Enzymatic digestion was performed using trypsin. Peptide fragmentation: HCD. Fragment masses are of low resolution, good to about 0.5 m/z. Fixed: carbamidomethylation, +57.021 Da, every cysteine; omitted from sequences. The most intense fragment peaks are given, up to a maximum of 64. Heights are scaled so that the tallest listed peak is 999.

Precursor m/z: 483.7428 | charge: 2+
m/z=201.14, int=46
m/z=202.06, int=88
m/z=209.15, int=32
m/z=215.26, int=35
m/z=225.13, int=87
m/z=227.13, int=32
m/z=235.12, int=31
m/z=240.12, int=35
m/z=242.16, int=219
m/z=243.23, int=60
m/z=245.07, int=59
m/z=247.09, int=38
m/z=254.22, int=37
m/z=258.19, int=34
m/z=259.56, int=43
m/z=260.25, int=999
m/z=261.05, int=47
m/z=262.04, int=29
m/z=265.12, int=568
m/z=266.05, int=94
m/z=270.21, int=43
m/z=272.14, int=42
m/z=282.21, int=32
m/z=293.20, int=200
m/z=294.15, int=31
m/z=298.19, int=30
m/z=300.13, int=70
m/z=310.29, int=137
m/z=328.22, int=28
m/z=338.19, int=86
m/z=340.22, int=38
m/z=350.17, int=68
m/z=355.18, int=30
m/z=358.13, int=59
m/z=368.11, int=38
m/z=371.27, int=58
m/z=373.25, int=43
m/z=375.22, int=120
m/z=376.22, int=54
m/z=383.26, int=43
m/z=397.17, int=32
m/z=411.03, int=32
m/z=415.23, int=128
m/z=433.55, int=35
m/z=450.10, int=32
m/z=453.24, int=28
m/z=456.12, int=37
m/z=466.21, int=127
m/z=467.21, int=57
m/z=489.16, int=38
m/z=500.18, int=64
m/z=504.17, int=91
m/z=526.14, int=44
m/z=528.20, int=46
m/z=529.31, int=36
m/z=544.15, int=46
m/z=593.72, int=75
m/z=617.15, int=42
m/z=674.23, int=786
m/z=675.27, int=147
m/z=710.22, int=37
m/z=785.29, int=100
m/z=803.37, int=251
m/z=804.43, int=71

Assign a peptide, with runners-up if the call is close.
YEGLEDLK, probability 0.99

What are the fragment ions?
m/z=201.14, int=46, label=unassigned
m/z=202.06, int=88, label=unassigned
m/z=209.15, int=32, label=unassigned
m/z=215.26, int=35, label=unassigned
m/z=225.13, int=87, label=unassigned
m/z=227.13, int=32, label=unassigned
m/z=235.12, int=31, label=unassigned
m/z=240.12, int=35, label=unassigned
m/z=242.16, int=219, label=y2-H2O
m/z=243.23, int=60, label=unassigned
m/z=245.07, int=59, label=unassigned
m/z=247.09, int=38, label=unassigned
m/z=254.22, int=37, label=unassigned
m/z=258.19, int=34, label=unassigned
m/z=259.56, int=43, label=unassigned
m/z=260.25, int=999, label=y2
m/z=261.05, int=47, label=unassigned
m/z=262.04, int=29, label=unassigned
m/z=265.12, int=568, label=a2
m/z=266.05, int=94, label=unassigned
m/z=270.21, int=43, label=unassigned
m/z=272.14, int=42, label=unassigned
m/z=282.21, int=32, label=unassigned
m/z=293.20, int=200, label=b2
m/z=294.15, int=31, label=unassigned
m/z=298.19, int=30, label=unassigned
m/z=300.13, int=70, label=unassigned
m/z=310.29, int=137, label=unassigned
m/z=328.22, int=28, label=unassigned
m/z=338.19, int=86, label=y6^2+
m/z=340.22, int=38, label=unassigned
m/z=350.17, int=68, label=b3
m/z=355.18, int=30, label=unassigned
m/z=358.13, int=59, label=unassigned
m/z=368.11, int=38, label=unassigned
m/z=371.27, int=58, label=unassigned
m/z=373.25, int=43, label=unassigned
m/z=375.22, int=120, label=y3
m/z=376.22, int=54, label=unassigned
m/z=383.26, int=43, label=unassigned
m/z=397.17, int=32, label=unassigned
m/z=411.03, int=32, label=unassigned
m/z=415.23, int=128, label=unassigned
m/z=433.55, int=35, label=unassigned
m/z=450.10, int=32, label=unassigned
m/z=453.24, int=28, label=unassigned
m/z=456.12, int=37, label=unassigned
m/z=466.21, int=127, label=unassigned
m/z=467.21, int=57, label=unassigned
m/z=489.16, int=38, label=unassigned
m/z=500.18, int=64, label=unassigned
m/z=504.17, int=91, label=y4
m/z=526.14, int=44, label=unassigned
m/z=528.20, int=46, label=unassigned
m/z=529.31, int=36, label=unassigned
m/z=544.15, int=46, label=unassigned
m/z=593.72, int=75, label=unassigned
m/z=617.15, int=42, label=unassigned
m/z=674.23, int=786, label=y6
m/z=675.27, int=147, label=y6 M+1
m/z=710.22, int=37, label=unassigned
m/z=785.29, int=100, label=y7-H2O
m/z=803.37, int=251, label=y7
m/z=804.43, int=71, label=y7 M+1

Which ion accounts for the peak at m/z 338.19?
That's y6^2+ at m/z 338.19, in other words the last 6 residues (GLEDLK), charge 2+.

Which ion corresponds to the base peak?
The annotation at m/z 260.25 is y2, which stands for the last 2 residues (LK), charge 1+.

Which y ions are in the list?
y2, y3, y4, y6 and y7.

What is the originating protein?
Uncharacterized HTH-type transcriptional regulator YcbG (ycbG, P42239), residues 2 to 9.